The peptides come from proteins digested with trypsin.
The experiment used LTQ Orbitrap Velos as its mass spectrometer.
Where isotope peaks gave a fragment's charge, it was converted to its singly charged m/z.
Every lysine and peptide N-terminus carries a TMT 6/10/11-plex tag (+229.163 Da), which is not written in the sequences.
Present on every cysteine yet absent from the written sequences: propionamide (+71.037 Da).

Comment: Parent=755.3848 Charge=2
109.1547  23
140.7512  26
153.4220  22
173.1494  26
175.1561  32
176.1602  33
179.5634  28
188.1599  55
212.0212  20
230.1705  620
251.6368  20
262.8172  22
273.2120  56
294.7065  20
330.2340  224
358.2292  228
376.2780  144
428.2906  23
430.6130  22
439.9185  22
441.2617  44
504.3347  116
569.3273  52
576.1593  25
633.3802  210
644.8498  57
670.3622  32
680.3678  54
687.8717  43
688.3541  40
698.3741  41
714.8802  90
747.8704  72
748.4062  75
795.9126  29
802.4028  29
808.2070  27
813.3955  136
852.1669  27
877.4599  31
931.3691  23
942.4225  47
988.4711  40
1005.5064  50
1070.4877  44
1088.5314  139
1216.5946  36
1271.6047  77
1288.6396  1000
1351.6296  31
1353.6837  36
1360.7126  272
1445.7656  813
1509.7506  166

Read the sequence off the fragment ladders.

Precursor at m/z 755.3848 and 2+, hence neutral mass 1508.755 Da.

y series read C-terminus first; origin at water plus a proton (19.018):
y1 376.2780: +357.2602 = K(+229.16)
y2 504.3347: +128.0567 = Q
y3 633.3802: +129.0455 = E
y4 748.4062: +115.0260 = D
y5 877.4599: +129.0537 = E
y6 1005.5064: +128.0465 = Q
Last y ion to whole peptide (MH+): 504.26 = a gap that fits C(+71.04) + T, or M(+15.99) + Q, after taking off the terminal +229.16 (order open)

These singly charged ions give only part of the sequence: <gap 504.26>QEDEQK.

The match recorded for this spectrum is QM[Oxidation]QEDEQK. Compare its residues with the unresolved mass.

Gap 504.26 -> [TMT6plex]-QM[Oxidation] (504.257)
Whole peptide: calculated 1508.755 Da, measured 1508.755.

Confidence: 0.99
Ion assignments:
tag ion 230.1705
a1 330.2340
b1 358.2292
y1 376.2780
y2 504.3347
b3-CH4SO 569.3273
y3 633.3802
b4-CH4SO 698.3741
y4 748.4062
b5-CH4SO 813.3955
y5 877.4599
y6-NH3 988.4711
y6 1005.5064